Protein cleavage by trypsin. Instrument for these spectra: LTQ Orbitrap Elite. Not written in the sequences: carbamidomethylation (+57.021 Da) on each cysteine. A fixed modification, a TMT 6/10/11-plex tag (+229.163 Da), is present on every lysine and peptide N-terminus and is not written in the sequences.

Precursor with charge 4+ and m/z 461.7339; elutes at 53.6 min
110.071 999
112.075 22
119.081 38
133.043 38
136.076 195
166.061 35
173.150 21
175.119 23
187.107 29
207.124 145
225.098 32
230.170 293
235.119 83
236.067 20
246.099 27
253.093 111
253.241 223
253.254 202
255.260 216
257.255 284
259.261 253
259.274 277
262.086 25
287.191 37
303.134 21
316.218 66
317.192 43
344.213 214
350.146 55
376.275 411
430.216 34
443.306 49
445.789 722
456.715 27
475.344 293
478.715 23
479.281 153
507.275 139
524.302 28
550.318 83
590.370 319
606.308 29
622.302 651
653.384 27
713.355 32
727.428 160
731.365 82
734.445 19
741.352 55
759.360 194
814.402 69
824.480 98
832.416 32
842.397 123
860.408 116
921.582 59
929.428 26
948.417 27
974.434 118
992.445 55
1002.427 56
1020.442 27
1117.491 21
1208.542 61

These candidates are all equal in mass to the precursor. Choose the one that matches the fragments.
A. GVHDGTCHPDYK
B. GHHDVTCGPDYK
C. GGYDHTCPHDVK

Choice C, GGYDHTCPHDVK.

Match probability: 99%
Labelled peaks: 110.071 Imm-H; 133.043 Imm-C(cam); 136.076 Imm-Y; 207.124 int(PH-CO); 225.098 int(DH-CO); 230.170 whole tag; 235.119 int(PH); 253.093 int(DH); 262.086 int(TC); 287.191 b1; 316.218 a2; 344.213 b2; 350.146 int(PHD); 376.275 y1; 475.344 y2; 479.281 a3; 507.275 b3; 590.370 y3; 622.302 b4; 727.428 y4; 731.365 a5; 741.352 b5-H2O; 759.360 b5; 824.480 y5; 832.416 a6; 842.397 b6-H2O; 860.408 b6; 992.445 a7; 1002.427 b7-H2O; 1020.442 b7; 1117.491 b8